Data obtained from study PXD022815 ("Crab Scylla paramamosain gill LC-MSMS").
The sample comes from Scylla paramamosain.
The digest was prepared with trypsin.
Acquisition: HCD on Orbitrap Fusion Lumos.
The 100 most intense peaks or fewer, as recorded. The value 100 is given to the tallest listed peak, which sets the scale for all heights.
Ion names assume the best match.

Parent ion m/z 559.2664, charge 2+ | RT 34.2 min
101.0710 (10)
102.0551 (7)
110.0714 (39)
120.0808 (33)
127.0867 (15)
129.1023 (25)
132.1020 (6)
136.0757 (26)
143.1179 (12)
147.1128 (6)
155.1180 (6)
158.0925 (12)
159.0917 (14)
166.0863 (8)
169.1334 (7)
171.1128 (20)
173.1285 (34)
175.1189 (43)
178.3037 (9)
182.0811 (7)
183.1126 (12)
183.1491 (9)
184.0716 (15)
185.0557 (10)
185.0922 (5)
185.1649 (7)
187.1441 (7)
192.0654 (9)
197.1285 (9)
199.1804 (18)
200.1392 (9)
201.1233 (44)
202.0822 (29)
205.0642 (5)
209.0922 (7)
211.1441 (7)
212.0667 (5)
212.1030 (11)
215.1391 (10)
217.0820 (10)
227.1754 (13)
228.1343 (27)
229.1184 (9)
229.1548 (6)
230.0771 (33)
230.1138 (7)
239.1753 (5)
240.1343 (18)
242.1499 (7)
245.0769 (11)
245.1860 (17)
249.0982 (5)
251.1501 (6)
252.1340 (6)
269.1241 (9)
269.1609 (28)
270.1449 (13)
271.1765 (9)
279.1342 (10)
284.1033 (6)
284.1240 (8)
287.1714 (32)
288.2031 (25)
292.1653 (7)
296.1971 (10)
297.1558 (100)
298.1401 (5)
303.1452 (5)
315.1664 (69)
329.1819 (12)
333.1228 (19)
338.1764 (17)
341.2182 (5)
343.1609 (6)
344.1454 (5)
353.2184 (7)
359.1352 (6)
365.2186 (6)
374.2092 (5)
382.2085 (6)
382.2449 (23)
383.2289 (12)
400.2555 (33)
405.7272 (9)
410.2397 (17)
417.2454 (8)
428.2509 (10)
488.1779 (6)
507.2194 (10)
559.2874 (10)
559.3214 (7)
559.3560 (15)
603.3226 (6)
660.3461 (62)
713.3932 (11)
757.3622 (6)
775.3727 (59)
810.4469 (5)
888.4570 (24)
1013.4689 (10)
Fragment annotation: 175.1189 (y1 +R), 288.2031 (y2 +I), 417.2454 (y3 +E), 603.3226 (y4 +W), 660.3461 (y5 +G), 775.3727 (y6 +D), 888.4570 (y7 +I), 230.0771 (b2 +ND), 343.1609 (b3 +I), 158.0925 (y1-17), 271.1765 (y2-17), 757.3622 (y6-18), 212.0667 (b2-18), 202.0822 (a2), 315.1664 (a3), 344.1454 (int(DID)), 359.1352 (int(DGW)), 488.1779 (int(DGWE)), 102.0551 (immonium E), 159.0917 (immonium W)
Top candidate: NDIDGWEIR (confident)
PTMs: none
Theoretical neutral mass: 1116.5200 Da
Error: -1.6 ppm
Explained intensity: 29%
Bonds covered: 7 of 8
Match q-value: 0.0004
From protein: Cytochrome c oxidase subunit 5A, mitochondrial (O3P69_002780, A0AAW0UPW0)
Position in protein: 88-96
Organism: Scylla paramamosain
Measured neutral mass: 1116.518 Da
Stretches of unproven order: N1-D2